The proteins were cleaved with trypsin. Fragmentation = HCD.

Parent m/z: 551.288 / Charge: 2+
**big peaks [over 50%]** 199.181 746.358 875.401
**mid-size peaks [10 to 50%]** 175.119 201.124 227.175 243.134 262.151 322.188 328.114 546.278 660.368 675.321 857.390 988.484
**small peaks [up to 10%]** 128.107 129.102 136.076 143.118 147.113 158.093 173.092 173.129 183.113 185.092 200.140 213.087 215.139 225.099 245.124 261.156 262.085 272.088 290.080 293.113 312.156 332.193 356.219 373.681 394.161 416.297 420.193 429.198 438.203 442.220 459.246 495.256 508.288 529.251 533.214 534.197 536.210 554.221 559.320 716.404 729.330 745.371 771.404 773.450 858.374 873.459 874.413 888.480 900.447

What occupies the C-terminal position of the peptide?
R, that is, arginine.

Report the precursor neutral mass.
It is 1100.561 Da, since (m/z − 1.00728) × 2 gives that value.

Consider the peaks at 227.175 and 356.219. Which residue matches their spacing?
They sit 129.044 apart, and that matches glutamate (E) (residue mass 129.043).

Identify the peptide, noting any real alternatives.
LLEAQ[Deamidated]SHFR
Certainty: secure, 99%

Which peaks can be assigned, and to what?
158.093 is y1-NH3+ | 175.119 is y1+ | 199.181 is a2+ | 215.139 is internal LE-CO | 225.099 is internal SH | 227.175 is b2+ | 243.134 is internal LE | 322.188 is y2+ | 356.219 is b3+ | 373.681 is y6++ | 429.198 is y7-H2O++ | 438.203 is y7++ | 442.220 is y3-NH3+ | 459.246 is y3+ | 529.251 is y4-NH3+ | 546.278 is y4+ | 675.321 is y5+ | 729.330 is y6-NH3+ | 746.358 is y6+ | 857.390 is y7-H2O+ | 858.374 is y7-NH3+ | 875.401 is y7+ | 988.484 is y8+

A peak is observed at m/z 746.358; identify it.
The peak at m/z 746.358 is y6+: the last 6 residues (AQSHFR), charge 1+.

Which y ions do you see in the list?
y1, y2, y3, y4, y5, y6, y7 and y8.